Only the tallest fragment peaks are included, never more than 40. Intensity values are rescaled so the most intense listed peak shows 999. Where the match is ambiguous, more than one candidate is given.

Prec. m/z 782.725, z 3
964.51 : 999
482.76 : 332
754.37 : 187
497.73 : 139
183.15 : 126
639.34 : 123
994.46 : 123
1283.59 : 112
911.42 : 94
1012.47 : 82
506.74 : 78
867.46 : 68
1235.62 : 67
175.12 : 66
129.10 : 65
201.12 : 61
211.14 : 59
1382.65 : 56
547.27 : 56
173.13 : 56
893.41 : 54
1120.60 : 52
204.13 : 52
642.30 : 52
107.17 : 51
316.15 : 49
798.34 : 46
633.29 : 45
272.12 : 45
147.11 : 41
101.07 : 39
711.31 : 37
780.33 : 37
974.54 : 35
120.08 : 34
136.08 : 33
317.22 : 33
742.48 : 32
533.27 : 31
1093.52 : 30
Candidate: ATGHENTSLTVDGVPIDSYITR
Reliability: firm, 99%
Modified residues: none
Molecular formula: C100H160N28O37
Intensity explained: 89%
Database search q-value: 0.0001
Precursor neutral mass: 2345.153 Da
Order not fixed by the main ion series: A1-T7, S18-T21
Peaks accounted for: Imm-Y at 136.08 | int. SL-CO at 173.13 | y1 at 175.12 | int. PI-CO at 183.15 | int. SL at 201.12 | int. PI at 211.14 | int. VDG at 272.12 | int. TVD at 316.15 | y8²⁺ at 482.76 | b10-H2O²⁺ at 497.73 | b10²⁺ at 506.74 | b11-H2O²⁺ at 547.27 | b13-H2O²⁺ at 633.29 | y5 at 639.34 | b13²⁺ at 642.30 | b7 at 711.31 | y6 at 754.37 | b8-H2O at 780.33 | b8 at 798.34 | y7 at 867.46 | b9-H2O at 893.41 | b9 at 911.42 | y8 at 964.51 | b10-H2O at 994.46 | b10 at 1012.47 | b11-H2O at 1093.52 | y10 at 1120.60 | y11 at 1235.62 | b13 at 1283.59 | b14 at 1382.65

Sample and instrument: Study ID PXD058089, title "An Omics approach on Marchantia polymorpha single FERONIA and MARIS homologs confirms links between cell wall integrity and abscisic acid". The biological source of the sample is Marchantia polymorpha. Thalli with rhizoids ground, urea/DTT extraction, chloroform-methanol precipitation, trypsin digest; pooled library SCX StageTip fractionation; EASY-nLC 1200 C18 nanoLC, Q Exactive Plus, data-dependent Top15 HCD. Conditions of this sample: run type: fraction series; material: thallus with rhizoids; pooled conditions: Tak-1, Tak-2, Mpfer-1, Mpmri-1; extract: strong cation exchange fractionation; fraction: SCX fraction 7. Protease used: trypsin. The mass spectrometer used was Q Exactive Plus, with HCD as the fragmentation method.